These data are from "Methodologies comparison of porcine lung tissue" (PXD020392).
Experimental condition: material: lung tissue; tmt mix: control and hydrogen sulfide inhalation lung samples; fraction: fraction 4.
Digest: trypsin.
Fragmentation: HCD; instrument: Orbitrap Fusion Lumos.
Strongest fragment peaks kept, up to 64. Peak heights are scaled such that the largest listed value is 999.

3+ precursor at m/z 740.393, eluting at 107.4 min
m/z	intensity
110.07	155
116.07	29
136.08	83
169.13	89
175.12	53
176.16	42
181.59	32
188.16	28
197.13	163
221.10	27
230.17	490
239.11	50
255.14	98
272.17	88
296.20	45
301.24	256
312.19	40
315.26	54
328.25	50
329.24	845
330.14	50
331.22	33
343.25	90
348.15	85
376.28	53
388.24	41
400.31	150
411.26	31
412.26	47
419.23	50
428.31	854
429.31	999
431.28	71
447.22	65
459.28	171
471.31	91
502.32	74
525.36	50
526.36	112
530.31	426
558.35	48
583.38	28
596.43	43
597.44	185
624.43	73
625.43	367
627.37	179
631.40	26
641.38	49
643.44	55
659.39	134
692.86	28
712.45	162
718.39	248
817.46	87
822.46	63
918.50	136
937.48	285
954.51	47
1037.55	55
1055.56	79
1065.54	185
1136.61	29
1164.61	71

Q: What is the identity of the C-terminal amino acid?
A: The residue is arginine (R).

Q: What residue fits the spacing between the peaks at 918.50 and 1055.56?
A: The residue matching the gap of 137.06 is histidine (H), residue mass 137.06.

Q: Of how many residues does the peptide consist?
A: Residues: 17.

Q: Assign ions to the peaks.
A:
175.12,y1
272.17,y2
718.39,y6
817.46,y7
918.50,y8
1055.56,y9
343.25,b1
471.31,b2
558.35,b3
659.39,b4
822.46,b5
937.48,b6
1065.54,b7
1164.61,b8
255.14,y2-NH3
1037.55,y9-H2O
1136.61,y10-H2O
641.38,b4-H2O
692.86,b10-H2O++
315.26,a1
631.40,a4
330.14,int PSY-H2O
348.15,int PSY
447.22,int VPSY
110.07,H immonium
136.08,Y immonium
230.17,tag ion

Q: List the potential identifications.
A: [TMT6plex]-IQSTYDQVHTVPSYVPR
Confidence: 0.99
Other contenders: n/a

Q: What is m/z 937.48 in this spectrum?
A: Identity of m/z 937.48: b6 - the first 6 residues (IQSTYD), charge 1+.

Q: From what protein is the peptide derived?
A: ABI family member 3 binding protein (ABI3BP, A0A8D1C1Z1), residues 223 to 239; the same sequence is also encoded elsewhere (other genes: 8).